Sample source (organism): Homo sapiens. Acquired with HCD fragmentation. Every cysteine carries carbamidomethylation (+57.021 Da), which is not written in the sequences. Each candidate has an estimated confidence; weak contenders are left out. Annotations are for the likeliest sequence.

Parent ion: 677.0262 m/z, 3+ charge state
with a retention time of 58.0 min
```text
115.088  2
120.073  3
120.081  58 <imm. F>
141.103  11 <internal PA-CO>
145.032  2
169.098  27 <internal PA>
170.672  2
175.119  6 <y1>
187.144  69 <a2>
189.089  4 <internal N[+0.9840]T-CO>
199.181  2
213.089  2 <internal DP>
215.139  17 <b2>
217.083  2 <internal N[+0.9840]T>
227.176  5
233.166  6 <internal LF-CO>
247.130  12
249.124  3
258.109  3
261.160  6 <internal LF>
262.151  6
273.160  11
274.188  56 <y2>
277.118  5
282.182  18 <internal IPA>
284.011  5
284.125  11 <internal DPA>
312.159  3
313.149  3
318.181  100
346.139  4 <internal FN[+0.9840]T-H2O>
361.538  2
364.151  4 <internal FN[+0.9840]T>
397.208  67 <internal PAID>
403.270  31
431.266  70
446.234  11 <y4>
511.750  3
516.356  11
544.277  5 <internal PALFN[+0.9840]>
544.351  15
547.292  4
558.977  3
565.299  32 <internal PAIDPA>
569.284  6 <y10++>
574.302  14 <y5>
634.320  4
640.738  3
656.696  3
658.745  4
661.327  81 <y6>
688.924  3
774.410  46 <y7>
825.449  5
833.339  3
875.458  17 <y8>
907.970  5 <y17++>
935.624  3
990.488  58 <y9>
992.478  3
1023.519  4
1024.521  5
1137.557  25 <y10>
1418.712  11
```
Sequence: TIPAIDPALFN[+0.9840]TISQGDVR, probability 99%
Formula: C90H145N23O30 | Calculated monoisotopic mass: 2028.0528 Da | Error: +2.0 ppm | From protein: Vacuolar protein sorting-associated protein VTA1 homolog (VTA1, Q9NP79) | Protein positions: 245-263 | Taxon: Homo sapiens | Measured neutral mass: 2028.057 Da | Order taken from the database: T1-I2, P3-L9, G16-D17